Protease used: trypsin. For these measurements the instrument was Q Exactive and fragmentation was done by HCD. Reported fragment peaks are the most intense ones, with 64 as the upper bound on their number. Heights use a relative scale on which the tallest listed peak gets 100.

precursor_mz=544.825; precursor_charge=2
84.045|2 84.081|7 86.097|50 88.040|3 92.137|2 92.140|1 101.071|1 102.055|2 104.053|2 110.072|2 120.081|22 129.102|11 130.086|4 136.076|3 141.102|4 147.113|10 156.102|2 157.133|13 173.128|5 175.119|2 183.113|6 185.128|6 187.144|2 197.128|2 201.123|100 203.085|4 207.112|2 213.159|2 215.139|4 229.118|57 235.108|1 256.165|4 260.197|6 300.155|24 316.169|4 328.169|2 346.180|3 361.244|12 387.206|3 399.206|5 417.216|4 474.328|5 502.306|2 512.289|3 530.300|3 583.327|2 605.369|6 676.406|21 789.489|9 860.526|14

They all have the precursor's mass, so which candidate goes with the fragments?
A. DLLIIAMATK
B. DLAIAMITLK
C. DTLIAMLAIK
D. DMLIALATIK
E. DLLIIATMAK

Option: B; peptide: DLAIAMITLK.

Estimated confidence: 0.99
What each peak is: imm(K-NH3) 84.081, imm(L/I) 86.097, a(1) 88.040, imm(M) 104.053, y(1)-H2O 129.102, y(1)-NH3 130.086, y(1) 147.113, int LA-CO 157.133, int LA 185.128, int IT-CO 187.144, int IT-H2O 197.128, a(2) 201.123, int AM 203.085, int IT 215.139, b(2) 229.118, int AIA 256.165, y(2) 260.197, b(3) 300.155, int IAM 316.169, int MIT-H2O 328.169, int MIT 346.180, y(3) 361.244, int AIAM 387.206, int AMIT 417.216, y(4) 474.328, y(5) 605.369, y(6) 676.406, y(7) 789.489, y(8) 860.526